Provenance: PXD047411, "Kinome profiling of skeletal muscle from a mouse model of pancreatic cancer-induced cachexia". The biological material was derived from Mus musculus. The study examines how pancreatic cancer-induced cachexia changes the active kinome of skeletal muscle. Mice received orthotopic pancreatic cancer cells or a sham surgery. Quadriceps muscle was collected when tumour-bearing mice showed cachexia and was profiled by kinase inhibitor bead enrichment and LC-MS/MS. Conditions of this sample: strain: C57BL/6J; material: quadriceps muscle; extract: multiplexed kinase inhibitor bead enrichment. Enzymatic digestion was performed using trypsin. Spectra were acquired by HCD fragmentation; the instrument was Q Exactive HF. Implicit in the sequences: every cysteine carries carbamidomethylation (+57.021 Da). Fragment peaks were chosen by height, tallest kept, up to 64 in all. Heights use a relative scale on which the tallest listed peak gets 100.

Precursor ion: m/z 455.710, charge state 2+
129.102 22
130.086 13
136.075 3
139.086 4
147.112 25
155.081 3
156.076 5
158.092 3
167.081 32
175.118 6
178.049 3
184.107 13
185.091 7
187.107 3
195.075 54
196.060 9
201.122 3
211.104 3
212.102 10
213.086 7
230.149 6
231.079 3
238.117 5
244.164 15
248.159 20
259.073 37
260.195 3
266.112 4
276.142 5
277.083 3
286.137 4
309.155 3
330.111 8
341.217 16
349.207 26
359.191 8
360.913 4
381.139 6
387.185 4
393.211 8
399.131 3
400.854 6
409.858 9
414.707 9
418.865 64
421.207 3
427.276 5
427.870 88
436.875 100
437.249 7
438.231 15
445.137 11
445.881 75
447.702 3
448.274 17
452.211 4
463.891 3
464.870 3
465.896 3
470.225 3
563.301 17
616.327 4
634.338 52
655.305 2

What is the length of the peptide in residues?
8 residues.

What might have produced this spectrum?
1. EM[Oxidation]ADVTTK 99%

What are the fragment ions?
y1 147.11 | y2 248.16 | y3 349.21 | y4 448.27 | y5 563.30 | y6 634.34 | b2 277.08 | y1-18 129.10 | y1-17 130.09 | y2-18 230.15 | y6-18 616.33 | b2-64 213.09 | b2-18 259.07 | b3-18 330.11 | b4-18 445.14 | int ADV 286.14 | int ADVT 387.19